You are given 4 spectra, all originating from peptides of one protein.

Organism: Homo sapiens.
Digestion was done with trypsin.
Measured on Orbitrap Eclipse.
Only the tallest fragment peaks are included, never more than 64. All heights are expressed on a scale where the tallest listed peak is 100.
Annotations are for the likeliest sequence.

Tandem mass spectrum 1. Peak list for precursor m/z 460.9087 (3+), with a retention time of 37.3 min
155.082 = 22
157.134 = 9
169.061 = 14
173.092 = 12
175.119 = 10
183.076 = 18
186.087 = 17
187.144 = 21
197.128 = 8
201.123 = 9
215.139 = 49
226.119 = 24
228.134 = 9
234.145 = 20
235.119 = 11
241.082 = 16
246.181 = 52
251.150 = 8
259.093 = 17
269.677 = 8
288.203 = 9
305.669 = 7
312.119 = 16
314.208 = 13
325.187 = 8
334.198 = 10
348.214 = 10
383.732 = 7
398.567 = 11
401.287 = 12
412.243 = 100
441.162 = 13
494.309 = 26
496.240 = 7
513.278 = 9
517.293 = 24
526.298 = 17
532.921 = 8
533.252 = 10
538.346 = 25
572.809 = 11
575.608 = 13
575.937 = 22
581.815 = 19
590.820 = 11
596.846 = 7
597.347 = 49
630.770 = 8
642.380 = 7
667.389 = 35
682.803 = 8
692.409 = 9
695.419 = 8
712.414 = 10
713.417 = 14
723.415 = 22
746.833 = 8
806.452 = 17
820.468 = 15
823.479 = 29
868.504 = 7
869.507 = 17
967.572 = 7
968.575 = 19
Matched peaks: y1+ +R 175.119; y2+ +L 288.203; y3+ +L 401.287; y4+ +H 538.346; y4++ 269.677; y5+ +E 667.389; y5++ 334.198; y6++ +V 383.732; y7+ +G 823.479; y7++ 412.243; y9++ +EV 526.298; y10++ +E 590.820; y7-NH3+ 806.452; y9-H2O++ 517.293; y10-H2O++ 581.815; b2-H2O+ 183.076; b3-H2O+ 312.119; b4-H2O+ 441.162; a2+ 173.092
Call: EAEEVGVEHLLR 99%

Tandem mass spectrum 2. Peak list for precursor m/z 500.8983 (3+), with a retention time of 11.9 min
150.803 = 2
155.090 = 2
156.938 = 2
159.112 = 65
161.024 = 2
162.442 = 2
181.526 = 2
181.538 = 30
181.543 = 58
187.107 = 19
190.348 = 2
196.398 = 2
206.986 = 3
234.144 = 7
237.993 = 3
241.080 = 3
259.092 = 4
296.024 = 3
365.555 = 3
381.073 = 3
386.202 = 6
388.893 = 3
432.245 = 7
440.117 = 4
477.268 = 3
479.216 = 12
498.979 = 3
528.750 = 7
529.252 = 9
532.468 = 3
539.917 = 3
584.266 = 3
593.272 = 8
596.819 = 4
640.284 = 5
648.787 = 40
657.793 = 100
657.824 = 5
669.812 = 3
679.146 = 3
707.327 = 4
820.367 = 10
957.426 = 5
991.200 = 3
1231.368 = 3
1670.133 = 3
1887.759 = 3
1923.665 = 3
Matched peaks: y2+ +SK 234.144; y4+ +PT 432.245; y8+ 820.367; y9+ +H 957.426; y9++ 479.216; y10++ +V 528.750; y11++ +E 593.272; y12++ +E 657.793; y13++ +V 707.327; b2+ +SV 187.107; y11-H2O++ 584.266; y12-H2O++ 648.787; a2+ 159.112; internal-EE-H2O 241.080; internal-EE 259.092
Call: SVEEVHDDGTPTSK 99%

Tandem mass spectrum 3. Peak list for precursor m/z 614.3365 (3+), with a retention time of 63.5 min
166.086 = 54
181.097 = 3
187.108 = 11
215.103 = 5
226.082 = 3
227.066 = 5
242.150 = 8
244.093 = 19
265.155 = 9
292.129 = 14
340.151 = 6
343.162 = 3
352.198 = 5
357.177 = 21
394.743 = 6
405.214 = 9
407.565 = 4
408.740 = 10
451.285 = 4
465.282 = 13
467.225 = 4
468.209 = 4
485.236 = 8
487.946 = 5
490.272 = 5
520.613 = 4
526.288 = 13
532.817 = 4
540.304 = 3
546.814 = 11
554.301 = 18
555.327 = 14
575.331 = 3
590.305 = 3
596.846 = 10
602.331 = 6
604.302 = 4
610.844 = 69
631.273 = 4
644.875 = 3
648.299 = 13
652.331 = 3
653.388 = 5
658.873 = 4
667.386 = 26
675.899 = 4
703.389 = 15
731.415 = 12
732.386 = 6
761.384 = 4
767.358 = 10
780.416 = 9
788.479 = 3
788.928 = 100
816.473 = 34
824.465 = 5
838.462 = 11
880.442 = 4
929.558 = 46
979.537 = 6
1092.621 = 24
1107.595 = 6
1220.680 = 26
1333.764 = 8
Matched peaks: y1+ +F 166.086; y2+ +V 265.155; b5+ 575.331; b6+ +Q 703.389; b6++ 352.198; b7+ +I 816.473; b7++ 408.740; b8+ +I 929.558; b8++ 465.282; b9+ +Y 1092.621; b9++ 546.814; b10+ +Q 1220.680; b10++ 610.844; b11+ +L 1333.764; b11++ 667.386; b12++ +Q 731.415; b13++ +D 788.928; b14++ +V 838.462; y5-NH3+ 604.302; b10-NH3++ 602.331; b11-NH3++ 658.873; b13-NH3++ 780.416; a7+ 788.479; internal-DV-CO 187.108; internal-DV 215.103; internal-QI 242.150; internal-QD 244.093; internal-YQ 292.129; internal-QDV 343.162; internal-LQD 357.177; internal-IYQ 405.214; internal-QLQD 485.236; internal-PINHQ 590.305
Call: LPINHQIIYQLQDVF 99%

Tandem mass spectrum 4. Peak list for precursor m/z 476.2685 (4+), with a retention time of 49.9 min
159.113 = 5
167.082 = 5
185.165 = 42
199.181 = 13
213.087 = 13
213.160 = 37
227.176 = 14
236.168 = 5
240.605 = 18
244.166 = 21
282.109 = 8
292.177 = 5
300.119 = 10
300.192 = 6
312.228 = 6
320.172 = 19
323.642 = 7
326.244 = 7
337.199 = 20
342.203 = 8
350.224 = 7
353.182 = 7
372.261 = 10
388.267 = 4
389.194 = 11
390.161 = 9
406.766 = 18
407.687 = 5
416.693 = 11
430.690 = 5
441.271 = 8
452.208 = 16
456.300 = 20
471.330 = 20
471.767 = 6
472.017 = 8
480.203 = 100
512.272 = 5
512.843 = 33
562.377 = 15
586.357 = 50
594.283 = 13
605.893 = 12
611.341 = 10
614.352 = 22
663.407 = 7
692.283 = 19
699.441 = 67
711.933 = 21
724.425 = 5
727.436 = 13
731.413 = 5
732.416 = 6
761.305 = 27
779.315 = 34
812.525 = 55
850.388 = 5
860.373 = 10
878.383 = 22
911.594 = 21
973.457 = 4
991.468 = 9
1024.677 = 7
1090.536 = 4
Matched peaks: y2+ +PK 244.166; y3+ +K 372.261; y4+ +V 471.330; y4++ 236.168; y5+ +D 586.357; y6+ +I 699.441; y6++ 350.224; y7+ +I 812.525; y7++ 406.766; y8+ +V 911.594; y8++ 456.300; y9+ +L 1024.677; y9++ 512.843; y10++ +V 562.377; y11++ +S 605.893; y12++ +N(+0.98) 663.407; y13++ +P 711.933; b2+ +RY 320.172; b3+ +C(+57.02) 480.203; b3++ 240.605; b5+ +PN(+0.98) 692.283; b6+ +S 779.315; b6++ 390.161; b7+ +V 878.383; b8+ +L 991.468; b9+ +V 1090.536; b6-H2O+ 761.305; b7-H2O+ 860.373; b7-H2O++ 430.690; b8-H2O+ 973.457; a2+ 292.177; a3+ 452.208; a7+ 850.388; prec-H2O++++ 471.767; prec-NH3++++ 472.017; internal-VL-CO 185.165; internal-II-CO 199.181; internal-PN(+0.98) 213.087; internal-VL 213.160; internal-II 227.176; internal-PN(+0.98)S-H2O 282.109; internal-PN(+0.98)S 300.119; internal-SVL 300.192; internal-VLV 312.228; internal-LVI 326.244; internal-IID 342.203; internal-VIID 441.271; internal-PN(+0.98)SVL 512.272; internal-PN(+0.98)SVLV 611.341
Call: RYC(+57.02)PN(+0.98)SVLVIIDVKPK 99%

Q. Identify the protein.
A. 26S proteasome non-ATPase regulatory subunit 7 (PSMD7, P51665).

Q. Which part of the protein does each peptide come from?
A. RYCPNSVLVIIDVKPK (114-129), SVEEVHDDGTPTSK (140-153), EAEEVGVEHLLR (166-177), LPINHQIIYQLQDVF (220-234).

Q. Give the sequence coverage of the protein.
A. Coverage 18% (57/324 residues).